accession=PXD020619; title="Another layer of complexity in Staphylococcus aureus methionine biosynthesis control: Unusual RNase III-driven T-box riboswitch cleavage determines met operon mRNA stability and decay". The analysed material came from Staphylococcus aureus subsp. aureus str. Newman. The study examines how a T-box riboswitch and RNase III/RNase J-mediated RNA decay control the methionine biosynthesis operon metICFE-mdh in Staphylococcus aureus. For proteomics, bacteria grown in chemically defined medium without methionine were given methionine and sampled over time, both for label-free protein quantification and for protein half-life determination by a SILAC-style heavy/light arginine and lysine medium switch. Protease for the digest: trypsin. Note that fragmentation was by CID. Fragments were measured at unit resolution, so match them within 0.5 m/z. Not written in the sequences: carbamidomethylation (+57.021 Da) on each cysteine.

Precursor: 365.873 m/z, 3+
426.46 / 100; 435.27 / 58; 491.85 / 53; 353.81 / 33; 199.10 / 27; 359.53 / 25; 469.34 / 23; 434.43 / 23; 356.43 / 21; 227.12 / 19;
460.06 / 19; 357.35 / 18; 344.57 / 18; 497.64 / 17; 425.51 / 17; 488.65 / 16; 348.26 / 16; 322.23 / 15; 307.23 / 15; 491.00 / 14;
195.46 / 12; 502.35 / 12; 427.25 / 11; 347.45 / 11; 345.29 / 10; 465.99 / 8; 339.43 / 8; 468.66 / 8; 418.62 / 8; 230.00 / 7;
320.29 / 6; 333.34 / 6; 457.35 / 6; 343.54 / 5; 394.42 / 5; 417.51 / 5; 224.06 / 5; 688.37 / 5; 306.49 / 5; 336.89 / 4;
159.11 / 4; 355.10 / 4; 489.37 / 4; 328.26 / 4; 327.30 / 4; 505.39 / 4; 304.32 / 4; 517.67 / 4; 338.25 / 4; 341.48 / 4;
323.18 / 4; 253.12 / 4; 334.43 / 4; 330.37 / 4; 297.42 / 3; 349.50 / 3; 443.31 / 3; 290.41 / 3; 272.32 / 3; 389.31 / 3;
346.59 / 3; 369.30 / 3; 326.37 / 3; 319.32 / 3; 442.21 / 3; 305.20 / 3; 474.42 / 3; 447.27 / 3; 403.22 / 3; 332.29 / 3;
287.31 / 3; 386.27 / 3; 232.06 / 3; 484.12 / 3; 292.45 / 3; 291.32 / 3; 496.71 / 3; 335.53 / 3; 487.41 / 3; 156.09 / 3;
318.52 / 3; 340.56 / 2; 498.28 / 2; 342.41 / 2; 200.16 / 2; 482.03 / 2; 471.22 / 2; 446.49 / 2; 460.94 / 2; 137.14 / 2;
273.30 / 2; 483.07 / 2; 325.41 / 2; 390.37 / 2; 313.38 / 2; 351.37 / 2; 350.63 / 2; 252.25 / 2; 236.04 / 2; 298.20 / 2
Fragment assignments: {"b2": 159.11, "b7++": 353.81, "y8++": 469.34, "y9++": 497.64, "y4": 505.39}
Assignment: TGTVTMDVK[Label:13C(6)15N(2)]K[Label:13C(6)15N(2)]
Assignment confidence: fairly confident, 90%
Modified residues: a heavy SILAC label on K9 and a heavy SILAC label on K10
Formula: C33[13C]12H82N8[15N]4O16S
Theoretical neutral mass: 1094.5976 Da
Bonds covered: 4 of 9
Protein: Large ribosomal subunit protein uL1 (rplA, A6QEJ0)
Position in protein: 142-151
Neutral mass: 1094.597 Da
Stretches of unproven order: T3-M6, V8-K10